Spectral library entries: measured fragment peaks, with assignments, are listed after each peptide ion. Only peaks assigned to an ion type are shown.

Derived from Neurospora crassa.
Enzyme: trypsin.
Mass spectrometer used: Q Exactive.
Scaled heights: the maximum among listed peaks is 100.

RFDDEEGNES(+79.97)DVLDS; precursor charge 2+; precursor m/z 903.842
1276.477 -- 100 b11-H3PO4
229.119 -- 85 int LD
792.319 -- 80 b6
534.232 -- 79 b4
203.067 -- 71 y2-H2O
963.383 -- 67 b8
663.274 -- 53 b5
849.339 -- 43 b7
638.738 -- 43 b11-H3PO4 2+
419.205 -- 41 b3
201.124 -- 40 int LD-CO
316.150 -- 28 y3-H2O
221.077 -- 26 y2
1375.542 -- 23 b12-H3PO4
102.056 -- 19 immonium E
120.081 -- 18 immonium F
1374.451 -- 17 b11
185.165 -- 15 int VL-CO
1092.429 -- 15 b9
764.323 -- 14 a6
187.108 -- 13 int DV-CO
1161.450 -- 12 b10-H3PO4
546.718 -- 12 b9 2+
213.161 -- 12 int VL
1064.427 -- 11 a9
946.357 -- 11 b8-NH3
382.101 -- 10 int S(+79.97)DV
304.177 -- 10 b2
935.386 -- 10 a8
328.188 -- 9 int DVL
187.072 -- 9 int EG
172.072 -- 8 int GN
774.302 -- 5 b6-H2O
106.051 -- 5 y1
245.077 -- 5 int DE
112.088 -- 5 immonium R-NH3
831.321 -- 5 b7-H2O
159.077 -- 4 int EG-CO
517.208 -- 4 b4-NH3
537.712 -- 4 b9-H2O 2+
215.103 -- 4 int DV
How sure: 99%

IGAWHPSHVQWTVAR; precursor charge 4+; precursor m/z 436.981
110.072 -- 100 immonium H
159.092 -- 36 immonium W
175.119 -- 19 y1
632.350 -- 16 y5
760.411 -- 13 y6
446.276 -- 13 y4
235.118 -- 11 int HP
859.477 -- 8 y7
101.072 -- 8 immonium Q
365.192 -- 8 int HVQ
498.772 -- 7 y8 2+
173.129 -- 6 int TV-CO
246.157 -- 6 y2
324.148 -- 5 int WH
743.383 -- 5 y6-NH3
345.225 -- 5 y3
112.087 -- 5 immonium R-NH3
201.124 -- 5 int TV
229.129 -- 4 y2-NH3
237.135 -- 4 int HV
158.093 -- 4 y1-NH3
322.152 -- 4 int HPS
209.141 -- 4 int HV-CO
590.817 -- 2 y10 2+
171.114 -- 2 b2
304.141 -- 2 int HPS-H2O
225.098 -- 2 int SH
157.097 -- 2 int PS-CO
371.705 -- 2 y6-H2O 2+
542.293 -- 2 y9 2+
1180.624 -- 2 y10
228.135 -- 2 int VQ
549.280 -- 2 int PSHVQ
129.066 -- 2 int GA
207.088 -- 2 int SH-H2O
185.093 -- 2 int PS
143.118 -- 2 a2
308.163 -- 1 y5-NH3 2+
How sure: 99%